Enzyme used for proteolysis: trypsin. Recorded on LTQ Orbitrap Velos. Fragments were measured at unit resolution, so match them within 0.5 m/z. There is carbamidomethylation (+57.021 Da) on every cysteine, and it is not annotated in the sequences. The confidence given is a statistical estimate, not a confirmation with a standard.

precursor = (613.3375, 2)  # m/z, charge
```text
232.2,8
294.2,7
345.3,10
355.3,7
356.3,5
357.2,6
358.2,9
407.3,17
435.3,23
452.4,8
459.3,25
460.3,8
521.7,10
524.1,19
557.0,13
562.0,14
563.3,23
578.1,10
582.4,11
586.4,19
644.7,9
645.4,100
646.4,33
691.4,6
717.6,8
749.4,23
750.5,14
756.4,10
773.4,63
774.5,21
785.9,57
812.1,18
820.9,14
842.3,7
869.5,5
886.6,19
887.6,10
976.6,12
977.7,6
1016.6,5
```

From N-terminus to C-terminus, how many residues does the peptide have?
A total of 10 residues.

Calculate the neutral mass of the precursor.
1224.660 Da, from (m/z − 1.00728) × 2.

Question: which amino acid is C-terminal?
It is arginine (R).

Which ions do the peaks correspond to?
232.2	y2 +GR
345.3	y3 +L
459.3	y4 +N
645.4	y5 +W
773.4	y6 +Q
886.6	y7 +L
756.4	y6-NH3
869.5	y7-NH3
435.3	b4-H2O
563.3	b5-H2O
749.4	b6-H2O
976.6	b8-H2O
460.3	y4 13C
646.4	y5 13C
750.5	b6-H2O 13C
774.5	y6 13C
887.6	y7 13C

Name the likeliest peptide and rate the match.
EPILQWNLGR
Match confidence: confident

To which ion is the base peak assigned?
The identity of the m/z 645.4 peak is y5: the last 5 residues (WNLGR), charge 1+.

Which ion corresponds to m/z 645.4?
The peak at m/z 645.4 is the ion y5, which here means the last 5 residues (WNLGR), charge 1+.